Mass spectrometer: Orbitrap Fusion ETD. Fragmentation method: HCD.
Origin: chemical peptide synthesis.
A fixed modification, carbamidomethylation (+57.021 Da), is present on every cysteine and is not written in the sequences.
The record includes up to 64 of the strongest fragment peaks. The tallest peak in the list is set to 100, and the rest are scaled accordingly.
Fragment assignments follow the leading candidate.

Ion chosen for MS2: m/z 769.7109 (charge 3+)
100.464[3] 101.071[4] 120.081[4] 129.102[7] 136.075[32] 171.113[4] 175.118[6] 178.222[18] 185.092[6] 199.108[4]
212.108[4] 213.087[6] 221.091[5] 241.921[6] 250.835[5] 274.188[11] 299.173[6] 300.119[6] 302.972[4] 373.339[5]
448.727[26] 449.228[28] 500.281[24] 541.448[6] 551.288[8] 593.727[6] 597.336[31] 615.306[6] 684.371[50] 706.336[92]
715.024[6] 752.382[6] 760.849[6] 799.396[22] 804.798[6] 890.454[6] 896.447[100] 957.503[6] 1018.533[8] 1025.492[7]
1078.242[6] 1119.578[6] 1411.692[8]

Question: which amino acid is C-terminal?
Arginine, symbol R.

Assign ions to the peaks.
896.447,y8+
684.371,y6+
136.075,immonium Y
597.336,y5+
449.228,y8++ M+1
448.727,y8++
500.281,y4+
799.396,y7+
274.188,y2+
1025.492,y9+
175.118,y1+
890.454,b8+
299.173,y5++
185.092,internal SP
300.119,internal PDS
213.087,internal PD
120.081,immonium F
101.071,immonium Q

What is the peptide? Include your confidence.
TVFQQGTQQTYEPDSPPEVR 90%

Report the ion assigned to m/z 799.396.
The signal at m/z 799.396 corresponds to y7+, namely the last 7 residues (DSPPEVR), charge 1+.

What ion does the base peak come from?
Identity of m/z 896.447: y8+ - the last 8 residues (PDSPPEVR), charge 1+.

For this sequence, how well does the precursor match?
With a calculated m/z of 769.7011, the error comes to +12.7 ppm.